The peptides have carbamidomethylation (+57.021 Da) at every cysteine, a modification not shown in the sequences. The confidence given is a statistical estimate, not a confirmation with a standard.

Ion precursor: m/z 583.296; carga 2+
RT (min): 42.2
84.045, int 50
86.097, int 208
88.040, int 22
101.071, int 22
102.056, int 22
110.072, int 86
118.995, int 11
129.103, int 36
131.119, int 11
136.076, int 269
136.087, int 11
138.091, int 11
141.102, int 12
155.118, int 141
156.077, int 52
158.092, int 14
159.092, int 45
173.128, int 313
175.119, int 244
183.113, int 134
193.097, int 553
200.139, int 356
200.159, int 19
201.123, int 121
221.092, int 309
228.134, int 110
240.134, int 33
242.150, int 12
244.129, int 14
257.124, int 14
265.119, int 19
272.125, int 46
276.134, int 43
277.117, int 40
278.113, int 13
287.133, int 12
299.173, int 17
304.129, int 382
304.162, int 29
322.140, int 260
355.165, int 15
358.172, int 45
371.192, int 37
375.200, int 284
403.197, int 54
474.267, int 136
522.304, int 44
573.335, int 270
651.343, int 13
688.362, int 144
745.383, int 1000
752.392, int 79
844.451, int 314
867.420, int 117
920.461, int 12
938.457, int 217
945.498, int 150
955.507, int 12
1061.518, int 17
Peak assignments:
ion	m/z
immonium E-H2O	84.045
immonium D	88.040
immonium E	102.056
immonium Y	136.076
y1-NH3	158.092
int(TV-CO)	173.128
y1	175.119
int(TV-H2O)	183.113
a2	193.097
int(TV)	201.123
b2	221.092
int(YT)	265.119
int(VGD)	272.125
y2-NH3	287.133
b3-H2O	304.129
y2	304.162
b3	322.140
y3-NH3	358.172
int(VGDV)	371.192
y3	375.200
b4-H2O	403.197
y4	474.267
y5	573.335
y6	688.362
y7	745.383
y8	844.451
y9	945.498
Candidate peptides:
1) GYTVGDVVAER (confident)
PTMs: none
Calculated monoisotopic mass: 1164.5775 Da
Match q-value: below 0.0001
Neutral mass: 1164.577 Da
Likely interfering peptide: NLADTEYLAR, charge 2, m/z 583.30; its peaks: b2 228.134, b3 299.173, y4 522.304, y5 651.343, y6 752.392, y7 867.420, y8 938.457

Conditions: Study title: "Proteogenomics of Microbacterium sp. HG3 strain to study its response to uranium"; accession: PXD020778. Taxonomy: Microbacterium sp. Conditions of this sample: strain: HG3. enzyme=trypsin. Instrument: Q Exactive HF.